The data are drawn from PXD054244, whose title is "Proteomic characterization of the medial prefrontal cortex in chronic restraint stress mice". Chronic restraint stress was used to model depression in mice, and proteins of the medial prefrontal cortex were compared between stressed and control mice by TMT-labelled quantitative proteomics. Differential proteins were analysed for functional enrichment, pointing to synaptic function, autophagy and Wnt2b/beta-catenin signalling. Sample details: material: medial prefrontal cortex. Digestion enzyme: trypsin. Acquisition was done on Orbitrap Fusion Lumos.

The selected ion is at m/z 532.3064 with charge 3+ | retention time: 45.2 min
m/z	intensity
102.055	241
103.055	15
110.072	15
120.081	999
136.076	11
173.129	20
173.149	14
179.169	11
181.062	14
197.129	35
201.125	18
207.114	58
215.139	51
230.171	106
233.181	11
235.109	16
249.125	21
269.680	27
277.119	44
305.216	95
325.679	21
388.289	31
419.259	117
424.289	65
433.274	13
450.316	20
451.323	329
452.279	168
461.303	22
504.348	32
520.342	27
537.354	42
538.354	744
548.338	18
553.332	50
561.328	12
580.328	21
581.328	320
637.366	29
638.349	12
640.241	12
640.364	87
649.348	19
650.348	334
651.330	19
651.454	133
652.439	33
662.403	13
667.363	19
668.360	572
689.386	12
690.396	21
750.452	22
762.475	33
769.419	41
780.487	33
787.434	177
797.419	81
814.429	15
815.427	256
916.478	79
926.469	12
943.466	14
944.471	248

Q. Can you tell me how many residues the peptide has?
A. It contains 8 residues.

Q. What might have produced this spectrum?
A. [TMTpro]-FESFEISK[TMTpro]
Estimated confidence: 99%

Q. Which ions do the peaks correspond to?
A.
ion	m/z
immonium E	102.055
immonium F	120.081
int. IS-CO	173.129
int. IS	201.125
int. SF-CO	207.114
int. SF	235.109
int. FE-CO	249.125
y2++	269.680
int. FE	277.119
cleaved tag	305.216
a1	424.289
y1	451.323
b1	452.279
y2-H2O	520.342
y2	538.354
a2	553.332
b2	581.328
a3	640.364
b3-H2O	650.348
b3	668.360
y4-H2O	762.475
y4	780.487
a4	787.434
b4-H2O	797.419
b4	815.427
a5	916.478
b5-H2O	926.469
b5	944.471

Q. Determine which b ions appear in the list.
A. b1, b2, b3, b4 and b5.

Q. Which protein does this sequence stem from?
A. 1-phosphatidylinositol 4,5-bisphosphate phosphodiesterase beta-1 (Plcb1, Q9Z1B3), residues 552 to 559; number of other genes with the same peptide: 1.

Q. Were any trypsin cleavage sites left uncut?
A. There are none.